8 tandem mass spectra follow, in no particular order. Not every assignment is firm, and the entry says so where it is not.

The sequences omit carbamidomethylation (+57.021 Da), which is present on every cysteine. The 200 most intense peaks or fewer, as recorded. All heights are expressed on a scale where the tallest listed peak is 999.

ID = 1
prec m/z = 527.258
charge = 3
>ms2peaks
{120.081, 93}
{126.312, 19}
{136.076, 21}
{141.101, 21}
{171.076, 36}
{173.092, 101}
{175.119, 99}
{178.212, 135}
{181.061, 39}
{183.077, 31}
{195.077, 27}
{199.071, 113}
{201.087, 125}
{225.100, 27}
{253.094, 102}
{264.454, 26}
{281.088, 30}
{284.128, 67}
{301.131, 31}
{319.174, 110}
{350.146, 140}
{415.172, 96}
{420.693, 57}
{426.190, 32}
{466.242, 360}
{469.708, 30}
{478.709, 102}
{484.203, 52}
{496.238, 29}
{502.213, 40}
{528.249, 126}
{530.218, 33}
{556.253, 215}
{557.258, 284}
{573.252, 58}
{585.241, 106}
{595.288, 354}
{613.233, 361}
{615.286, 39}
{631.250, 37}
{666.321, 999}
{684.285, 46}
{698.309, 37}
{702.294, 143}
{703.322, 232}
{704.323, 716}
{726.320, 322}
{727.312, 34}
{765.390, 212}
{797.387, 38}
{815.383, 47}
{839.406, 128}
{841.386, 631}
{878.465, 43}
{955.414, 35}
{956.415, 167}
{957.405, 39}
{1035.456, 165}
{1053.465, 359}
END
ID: ATEAEAELVAEFSGR
Probability: 99%
Other contenders: none close
Formula: C67H106N18O26
Taxon: Trichoplusia ni
Order not shown by the fragments: A1-T2, E3-E5, S13-G14
Marked peaks: 666.321 y6, 466.242 y4, 595.288 y5, 765.390 y7, 702.294 b7, 319.174 y3, 173.092 b2, 175.119 y1, 120.081 imm(F), 284.128 b3-H2O, 573.252 b6, 484.203 b5-H2O, 815.383 b8, 684.285 b7-H2O, 878.465 y8, 502.213 b5

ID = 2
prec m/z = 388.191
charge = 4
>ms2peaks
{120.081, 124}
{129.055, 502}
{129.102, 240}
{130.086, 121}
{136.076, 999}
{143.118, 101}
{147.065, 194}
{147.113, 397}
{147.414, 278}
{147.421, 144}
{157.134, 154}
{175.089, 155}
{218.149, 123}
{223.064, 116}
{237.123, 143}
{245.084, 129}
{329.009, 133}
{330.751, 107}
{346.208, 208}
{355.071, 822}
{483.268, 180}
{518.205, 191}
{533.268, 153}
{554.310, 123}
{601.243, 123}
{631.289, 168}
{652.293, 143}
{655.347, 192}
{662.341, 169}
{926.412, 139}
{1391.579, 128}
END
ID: LMRDDTYTAHAGAK
Probability: 99%
Other contenders: none close
Formula: C65H104N20O22S
Taxon: Spodoptera frugiperda
Order not shown by the fragments: L1-D5, T6-Y7, A11-G12
Marked peaks: 136.076 imm(Y), 147.113 y1, 129.102 y1-H2O, 346.208 y4, 655.347 y7, 518.205 int(MRDD), 483.268 y5, 631.289 b5, 554.310 y6, 218.149 y2, 130.086 y1-NH3

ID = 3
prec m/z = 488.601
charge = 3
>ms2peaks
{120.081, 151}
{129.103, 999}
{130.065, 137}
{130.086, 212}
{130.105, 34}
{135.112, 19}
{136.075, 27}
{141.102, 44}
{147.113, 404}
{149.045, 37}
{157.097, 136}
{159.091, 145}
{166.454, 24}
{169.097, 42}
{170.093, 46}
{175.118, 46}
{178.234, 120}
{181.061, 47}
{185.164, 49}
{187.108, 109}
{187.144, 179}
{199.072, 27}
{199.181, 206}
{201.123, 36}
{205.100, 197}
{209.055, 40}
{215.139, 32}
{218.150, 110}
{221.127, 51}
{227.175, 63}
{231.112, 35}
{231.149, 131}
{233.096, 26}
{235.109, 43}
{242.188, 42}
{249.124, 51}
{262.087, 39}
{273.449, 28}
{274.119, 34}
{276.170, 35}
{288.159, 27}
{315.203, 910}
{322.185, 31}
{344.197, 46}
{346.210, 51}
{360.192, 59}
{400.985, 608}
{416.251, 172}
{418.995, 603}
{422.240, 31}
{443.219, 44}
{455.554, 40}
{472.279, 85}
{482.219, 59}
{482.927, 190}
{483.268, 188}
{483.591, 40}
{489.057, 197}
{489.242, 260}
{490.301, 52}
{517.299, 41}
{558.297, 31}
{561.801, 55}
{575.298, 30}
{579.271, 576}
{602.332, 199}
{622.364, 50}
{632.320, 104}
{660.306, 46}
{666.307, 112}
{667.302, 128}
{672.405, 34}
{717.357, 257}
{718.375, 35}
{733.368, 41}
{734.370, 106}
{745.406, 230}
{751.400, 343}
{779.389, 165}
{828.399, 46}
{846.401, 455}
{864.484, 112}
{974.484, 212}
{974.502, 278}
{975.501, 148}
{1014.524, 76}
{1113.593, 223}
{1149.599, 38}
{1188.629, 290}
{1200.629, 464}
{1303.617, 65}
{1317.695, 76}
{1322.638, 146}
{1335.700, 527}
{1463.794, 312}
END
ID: KFTIKEDWTPAK
Probability: 99%
Other contenders: none close
Formula: C69H106N16O19
Order not shown by the fragments: T3-I4
Marked peaks: 129.103 y1-H2O, 315.203 y3, 1335.700 y11, 846.401 y7, 147.113 y1, 1463.794 parent, 1188.629 y10, 974.502 y8, 717.357 y6, 130.086 y1-NH3, 602.332 y5, 482.927 parent-NH3+++, 416.251 y4, 120.081 imm(F), 975.501 y8 iso1, 159.091 imm(W), 218.150 y2, 472.279 int(TIKE), 1317.695 b11, 360.192 b3-NH3, 490.301 b4, 828.399 y7-H2O, 1149.599 b9, 201.123 y2-NH3, 276.170 b2, 130.105 y1-H2O iso1, 575.298 b9++

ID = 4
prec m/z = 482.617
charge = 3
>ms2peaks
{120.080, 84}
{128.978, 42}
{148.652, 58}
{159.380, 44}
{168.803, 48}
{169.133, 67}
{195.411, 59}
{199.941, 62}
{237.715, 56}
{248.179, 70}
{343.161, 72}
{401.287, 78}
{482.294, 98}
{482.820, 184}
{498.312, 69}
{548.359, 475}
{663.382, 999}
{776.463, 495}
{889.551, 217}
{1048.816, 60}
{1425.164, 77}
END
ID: TTSAPVLIDFLIR
Probability: 65%
Other contenders: TTSAPVLLDFLIR 20%
Mass alone cannot separate the I and L versions.
Marked peaks (first sequence): 663.382 y5, 776.463 y6, 548.359 y4, 889.551 y7, 120.080 imm(F), 401.287 y3, 343.161 b4-H2O

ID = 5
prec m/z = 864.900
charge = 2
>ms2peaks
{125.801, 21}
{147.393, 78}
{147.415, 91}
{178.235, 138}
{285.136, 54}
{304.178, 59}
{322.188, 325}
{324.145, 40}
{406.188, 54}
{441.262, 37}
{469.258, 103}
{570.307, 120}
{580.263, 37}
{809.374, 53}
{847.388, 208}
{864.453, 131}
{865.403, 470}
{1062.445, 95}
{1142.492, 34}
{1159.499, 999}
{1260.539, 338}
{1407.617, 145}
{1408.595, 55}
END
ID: ALHFTPPAACAADACR
Probability: 90%
Other contenders: none close
Formula: C73H113N23O22S2
Taxon: Trichoplusia ni
Order not shown by the fragments: A1-H3, P7-D13, A14-R16
Marked peaks: 1159.499 y11, 1260.539 y12, 322.188 b3, 1407.617 y13, 570.307 b5, 469.258 b4, 1062.445 y10, 304.178 b3-H2O, 406.188 y3, 285.136 int(HF), 441.262 a4, 580.263 y11++

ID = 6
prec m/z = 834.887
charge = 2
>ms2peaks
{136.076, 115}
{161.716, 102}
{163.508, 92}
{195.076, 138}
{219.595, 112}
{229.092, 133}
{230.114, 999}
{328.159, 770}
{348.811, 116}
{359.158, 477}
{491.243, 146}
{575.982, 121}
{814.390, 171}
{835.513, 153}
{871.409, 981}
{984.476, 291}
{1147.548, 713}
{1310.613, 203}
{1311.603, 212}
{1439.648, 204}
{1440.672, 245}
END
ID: TQEYYLGHWNTEK
Probability: 99%
Other contenders: none close
Formula: C76H105N19O24
Taxon: Trichoplusia ni
Order not shown by the fragments: T1-Q2, H8-W9, N10-K13
Marked peaks: 230.114 b2, 871.409 y7, 1147.548 y9, 359.158 b3, 984.476 y8, 1439.648 y11, 1310.613 y10, 814.390 y6, 491.243 y4, 136.076 imm(Y)

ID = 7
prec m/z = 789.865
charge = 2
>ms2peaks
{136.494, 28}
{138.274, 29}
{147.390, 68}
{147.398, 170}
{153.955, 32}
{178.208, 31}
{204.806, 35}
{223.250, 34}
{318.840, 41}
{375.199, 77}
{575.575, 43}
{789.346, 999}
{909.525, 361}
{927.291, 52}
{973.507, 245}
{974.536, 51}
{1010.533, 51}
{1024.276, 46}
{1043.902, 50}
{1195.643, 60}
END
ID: DGM(ox)GQTPLM(ox)AAVAER
Probability: 60%
Other contenders: another sequence or form 40%
Marked peaks: 973.507 y9, 375.199 y3, 1195.643 y12-CH4SO

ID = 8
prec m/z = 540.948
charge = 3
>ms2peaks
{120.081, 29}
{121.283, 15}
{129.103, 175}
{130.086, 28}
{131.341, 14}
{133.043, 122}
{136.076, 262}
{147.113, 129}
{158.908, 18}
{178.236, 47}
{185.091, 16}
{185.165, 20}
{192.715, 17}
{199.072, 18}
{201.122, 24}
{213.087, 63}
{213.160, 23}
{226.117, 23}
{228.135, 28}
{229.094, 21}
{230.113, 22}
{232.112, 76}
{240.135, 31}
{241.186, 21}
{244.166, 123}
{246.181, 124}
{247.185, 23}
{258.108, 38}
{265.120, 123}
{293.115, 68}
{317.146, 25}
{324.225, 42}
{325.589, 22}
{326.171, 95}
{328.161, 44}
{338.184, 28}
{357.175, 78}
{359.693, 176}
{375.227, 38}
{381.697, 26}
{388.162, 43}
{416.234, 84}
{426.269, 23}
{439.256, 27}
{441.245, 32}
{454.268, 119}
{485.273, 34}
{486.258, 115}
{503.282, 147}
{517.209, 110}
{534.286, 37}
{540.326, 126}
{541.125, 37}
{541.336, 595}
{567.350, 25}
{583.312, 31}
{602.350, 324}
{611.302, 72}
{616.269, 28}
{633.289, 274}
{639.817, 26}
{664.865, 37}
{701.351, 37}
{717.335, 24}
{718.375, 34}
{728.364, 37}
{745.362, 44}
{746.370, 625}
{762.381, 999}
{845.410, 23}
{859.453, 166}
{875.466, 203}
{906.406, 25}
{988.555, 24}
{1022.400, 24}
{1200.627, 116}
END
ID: YEKPDILCVQEVK
Probability: 99%
Other contenders: none close
Formula: C72H117N17O23S
Taxon: Trichoplusia ni
Order not shown by the fragments: Y1-E2, P4-D5
Marked peaks: 762.381 y6, 746.370 b6, 602.350 y5, 633.289 b5, 136.076 imm(Y), 875.466 y7, 129.103 y1-H2O, 859.453 b7, 503.282 y4, 147.113 y1, 246.181 y2, 265.120 a2, 133.043 imm(C(cam)), 454.268 int(KPDI), 1200.627 y10, 486.258 y4-NH3, 517.209 int(CVQE), 326.171 int(PDI), 357.175 int(VQE), 293.115 b2, 213.087 int(PD), 745.362 y6-NH3, 388.162 int(CVQ), 258.108 int(QE), 375.227 y3, 728.364 b6-H2O, 664.865 y11++, 718.375 a6, 485.273 y4-H2O, 130.086 y1-NH3, 616.269 b5-NH3, 228.135 int(VQ), 439.256 int(PDIL), 381.697 y6++, 317.146 b5++, 988.555 y8, 247.185 y2 iso1, 230.113 int(QE-CO), 185.091 int(PD-CO)

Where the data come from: Species in the dataset: Spodoptera frugiperda and Trichoplusia ni. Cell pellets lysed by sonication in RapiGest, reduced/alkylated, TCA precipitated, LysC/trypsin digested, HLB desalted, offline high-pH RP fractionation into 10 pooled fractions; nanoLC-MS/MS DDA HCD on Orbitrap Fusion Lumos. The protein sample was treated with trypsin for digestion. Fragments with a clear isotope pattern were recalculated as singly charged ions.